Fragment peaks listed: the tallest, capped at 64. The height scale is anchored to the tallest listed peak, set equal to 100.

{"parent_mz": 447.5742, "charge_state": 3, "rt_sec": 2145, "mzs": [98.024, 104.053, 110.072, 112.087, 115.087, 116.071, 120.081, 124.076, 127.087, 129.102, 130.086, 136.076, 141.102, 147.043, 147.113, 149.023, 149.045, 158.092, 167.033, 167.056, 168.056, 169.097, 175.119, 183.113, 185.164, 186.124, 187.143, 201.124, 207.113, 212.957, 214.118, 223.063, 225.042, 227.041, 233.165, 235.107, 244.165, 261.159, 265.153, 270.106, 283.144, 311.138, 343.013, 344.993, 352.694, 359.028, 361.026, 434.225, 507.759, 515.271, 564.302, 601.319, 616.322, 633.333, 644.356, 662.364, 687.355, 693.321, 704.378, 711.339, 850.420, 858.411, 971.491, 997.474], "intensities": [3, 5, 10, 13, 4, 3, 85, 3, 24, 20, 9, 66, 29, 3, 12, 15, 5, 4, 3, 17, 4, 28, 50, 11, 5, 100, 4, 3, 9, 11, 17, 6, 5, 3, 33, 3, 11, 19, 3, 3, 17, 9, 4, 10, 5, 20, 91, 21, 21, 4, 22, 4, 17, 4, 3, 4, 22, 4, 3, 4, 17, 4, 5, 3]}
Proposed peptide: NVIFYATSNRR
Assignment confidence: 50%
Also possible: NVLFYATSNRR (50%)
Neutral mass: 1339.701 Da
Fragment assignments (best match): 112.087 is imm(R-NH3), 120.081 is imm(F), 136.076 is imm(Y), 158.092 is y1-NH3, 175.119 is y1, 186.124 is a2, 207.113 is int YA-CO, 214.118 is b2, 233.165 is int IF-CO, 235.107 is int YA, 261.159 is int IF, 283.144 is int FY-CO, 311.138 is int FY, 352.694 is y6^2, 434.225 is y7^2, 507.759 is y8^2, 515.271 is y4-NH3, 564.302 is y9^2, 687.355 is y6-NH3, 704.378 is y6, 850.420 is y7-NH3

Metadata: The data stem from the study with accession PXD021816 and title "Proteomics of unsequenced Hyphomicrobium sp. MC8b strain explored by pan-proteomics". The biological material was derived from Hyphomicrobium sp. MC8b. Experimental condition: strain: MC8b; material: cells; medium: mineral minimal medium; time: exponential phase; genome: PRJEB40967. Proteolytic enzyme: trypsin. Acquisition was done on Q Exactive HF.